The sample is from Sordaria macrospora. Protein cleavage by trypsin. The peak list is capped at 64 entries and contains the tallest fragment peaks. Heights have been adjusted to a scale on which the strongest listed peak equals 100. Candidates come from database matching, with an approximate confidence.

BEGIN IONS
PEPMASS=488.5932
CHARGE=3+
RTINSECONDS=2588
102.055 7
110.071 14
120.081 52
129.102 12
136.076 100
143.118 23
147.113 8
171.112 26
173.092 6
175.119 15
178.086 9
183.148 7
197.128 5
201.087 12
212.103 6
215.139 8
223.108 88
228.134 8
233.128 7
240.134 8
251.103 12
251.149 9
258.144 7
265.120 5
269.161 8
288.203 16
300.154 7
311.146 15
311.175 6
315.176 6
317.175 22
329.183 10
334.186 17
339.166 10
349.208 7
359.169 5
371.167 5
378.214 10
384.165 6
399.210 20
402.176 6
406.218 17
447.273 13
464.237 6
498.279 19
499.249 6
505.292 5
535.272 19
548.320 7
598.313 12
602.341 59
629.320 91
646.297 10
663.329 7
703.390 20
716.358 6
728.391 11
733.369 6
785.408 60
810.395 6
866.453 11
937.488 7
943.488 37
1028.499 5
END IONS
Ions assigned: 269.161 [y2 +IH]; 406.218 [y3 +H]; 505.292 [y4 +V]; 602.341 [y5 +P]; 703.390 [y6 +T]; 866.453 [y7 +Y]; 937.488 [y8 +A]; 171.112 [b2 +VA]; 300.154 [b3 +E]; 598.313 [b6 +LNA]; 251.149 [y2-18]; 143.118 [a2]; 334.186 [internal PVH]; 447.273 [internal PVHI]; 102.055 [immonium E]; 110.071 [immonium H]; 136.076 [immonium Y]
Candidates:
  VAELNAYTPVHIH | 0.99
Modifications: none
Molecular formula: C67H102N18O19
Monoisotopic mass: 1462.7569 Da
Precursor error: +0.6 ppm
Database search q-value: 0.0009
Measured neutral mass: 1462.758 Da
Order not shown by the fragments: V1-A2, L4-N5, I12-H13